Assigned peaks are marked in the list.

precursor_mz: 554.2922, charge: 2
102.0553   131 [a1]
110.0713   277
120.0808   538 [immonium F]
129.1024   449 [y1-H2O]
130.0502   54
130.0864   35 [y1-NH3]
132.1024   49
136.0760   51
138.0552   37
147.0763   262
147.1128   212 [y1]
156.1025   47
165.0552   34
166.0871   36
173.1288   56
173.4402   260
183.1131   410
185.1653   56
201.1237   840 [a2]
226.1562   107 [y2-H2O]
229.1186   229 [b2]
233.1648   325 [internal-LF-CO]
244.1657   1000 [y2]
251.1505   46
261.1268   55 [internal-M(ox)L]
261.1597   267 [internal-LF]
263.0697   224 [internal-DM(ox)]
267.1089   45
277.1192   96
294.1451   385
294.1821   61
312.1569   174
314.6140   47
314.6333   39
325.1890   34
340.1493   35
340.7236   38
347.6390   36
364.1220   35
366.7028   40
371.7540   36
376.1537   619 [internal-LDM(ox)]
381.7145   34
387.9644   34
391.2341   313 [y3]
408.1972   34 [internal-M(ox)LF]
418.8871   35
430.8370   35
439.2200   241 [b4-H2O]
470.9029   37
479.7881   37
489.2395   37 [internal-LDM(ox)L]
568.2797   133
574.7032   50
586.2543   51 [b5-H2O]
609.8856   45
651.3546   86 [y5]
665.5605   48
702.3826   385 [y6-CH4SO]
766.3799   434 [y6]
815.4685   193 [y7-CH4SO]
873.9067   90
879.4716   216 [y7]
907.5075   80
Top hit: EVLDM(ox)LFPK [confident, 99%]
Modifications: oxidation on M5
Elemental formula: C51H82N10O15S
Calculated mass: 1106.5682 Da
Precursor error: +1.5 ppm
Explained intensity: 67%
Backbone bonds with an ion: 6 of 8
Source protein: RUS family member 1 (RUSF1, Q96GQ5)
Protein positions: 425-433
Organism: Homo sapiens
Neutral mass: 1106.570 Da

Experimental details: The sample under study is from Homo sapiens. Protease treatment was omitted before the peptides were measured. Measurements were performed with Orbitrap Fusion as the instrument.